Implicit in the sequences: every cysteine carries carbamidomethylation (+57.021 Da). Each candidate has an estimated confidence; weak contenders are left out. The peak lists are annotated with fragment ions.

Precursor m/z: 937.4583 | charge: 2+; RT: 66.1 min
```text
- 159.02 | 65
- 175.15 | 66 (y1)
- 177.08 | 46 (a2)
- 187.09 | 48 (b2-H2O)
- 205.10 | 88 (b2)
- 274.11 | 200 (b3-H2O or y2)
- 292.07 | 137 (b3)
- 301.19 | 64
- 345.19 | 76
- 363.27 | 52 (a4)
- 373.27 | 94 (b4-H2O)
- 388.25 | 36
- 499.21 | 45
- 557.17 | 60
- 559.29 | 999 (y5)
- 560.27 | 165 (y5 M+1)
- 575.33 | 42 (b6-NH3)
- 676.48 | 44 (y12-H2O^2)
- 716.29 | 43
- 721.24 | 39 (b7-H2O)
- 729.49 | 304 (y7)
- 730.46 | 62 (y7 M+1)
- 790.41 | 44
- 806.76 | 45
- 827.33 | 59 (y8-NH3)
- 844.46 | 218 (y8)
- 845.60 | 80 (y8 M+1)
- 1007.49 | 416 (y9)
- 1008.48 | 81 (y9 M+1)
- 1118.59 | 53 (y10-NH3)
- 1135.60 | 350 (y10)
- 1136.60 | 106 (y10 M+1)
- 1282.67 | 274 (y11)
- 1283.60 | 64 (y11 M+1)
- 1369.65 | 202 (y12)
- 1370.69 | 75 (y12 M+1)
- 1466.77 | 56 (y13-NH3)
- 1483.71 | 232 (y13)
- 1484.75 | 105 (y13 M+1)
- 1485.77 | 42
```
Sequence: GFSVNSFQYDGIPSTVR
Confidence: 99%
PTMs: none
Calculated monoisotopic mass: 1872.9006 Da
Precursor error: +0.8 ppm
Explained intensity: 90%
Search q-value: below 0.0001
Order taken from the database: G1-F2, G11-I12, P13-V16

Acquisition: The protein sample was treated with trypsin for digestion. Fragmentation was carried out by HCD, with Orbitrap Fusion as the instrument. Fragment masses are of low resolution, good to about 0.5 m/z.